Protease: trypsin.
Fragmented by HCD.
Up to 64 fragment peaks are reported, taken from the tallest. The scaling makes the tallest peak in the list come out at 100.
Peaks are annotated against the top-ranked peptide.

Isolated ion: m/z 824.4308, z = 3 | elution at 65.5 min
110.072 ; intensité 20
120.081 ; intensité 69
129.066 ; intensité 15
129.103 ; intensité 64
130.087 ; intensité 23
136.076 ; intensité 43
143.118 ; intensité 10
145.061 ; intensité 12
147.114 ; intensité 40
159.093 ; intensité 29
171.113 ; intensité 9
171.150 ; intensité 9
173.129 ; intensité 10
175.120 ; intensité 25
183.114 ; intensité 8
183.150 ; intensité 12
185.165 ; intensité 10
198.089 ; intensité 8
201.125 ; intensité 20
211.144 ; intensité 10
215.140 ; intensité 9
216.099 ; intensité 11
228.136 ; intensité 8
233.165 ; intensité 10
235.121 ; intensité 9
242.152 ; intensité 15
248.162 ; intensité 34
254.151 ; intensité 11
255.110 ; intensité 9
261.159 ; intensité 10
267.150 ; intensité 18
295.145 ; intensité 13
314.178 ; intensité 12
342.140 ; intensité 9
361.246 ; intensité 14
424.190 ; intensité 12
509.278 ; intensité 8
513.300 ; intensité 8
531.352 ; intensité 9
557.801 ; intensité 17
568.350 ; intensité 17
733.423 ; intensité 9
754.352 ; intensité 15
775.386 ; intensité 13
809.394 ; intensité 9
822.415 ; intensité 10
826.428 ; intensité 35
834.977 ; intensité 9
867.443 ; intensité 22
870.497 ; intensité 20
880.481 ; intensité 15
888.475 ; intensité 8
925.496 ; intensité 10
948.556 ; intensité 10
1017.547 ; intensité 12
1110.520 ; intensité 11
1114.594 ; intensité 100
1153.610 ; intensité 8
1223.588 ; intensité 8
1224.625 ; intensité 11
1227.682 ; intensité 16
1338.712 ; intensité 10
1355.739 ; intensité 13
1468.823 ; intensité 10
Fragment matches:
147.114: y1 +K
248.162: y2 +T
361.246: y3 +I
531.352: y5 +AV
880.481: y8 +FSD
1017.547: y9 +H
509.278: y9²⁺
1114.594: y10 +P
557.801: y10²⁺
1227.682: y11 +L
1355.739: y12 +Q
1468.823: y13 +L
834.977: y15²⁺ +SL
870.497: y16²⁺ +A
129.066: b2 +AG
216.099: b3 +S
129.103: y1-H2O
130.087: y1-NH3
1338.712: y12-NH3
198.089: b3-H2O
255.110: b4-H2O
342.140: b5-H2O
143.118: int(VA-CO)
145.061: int(GS)
171.113: int(VA)
173.129: int(SL-CO)
183.114: int(SL-H2O)
183.150: int(LP-CO)
201.125: int(SL)
211.144: int(LP)
215.140: int(IT)
228.136: int(GVA)
235.121: int(PH)
242.152: int(LQ)
110.072: immonium H
120.081: immonium F
First choice: AGSGSSEGVASLLQLPHFSDAVITK, probability 0.99
Theoretical neutral mass: 2470.2704 Da
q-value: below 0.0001
Neutral mass: 2470.271 Da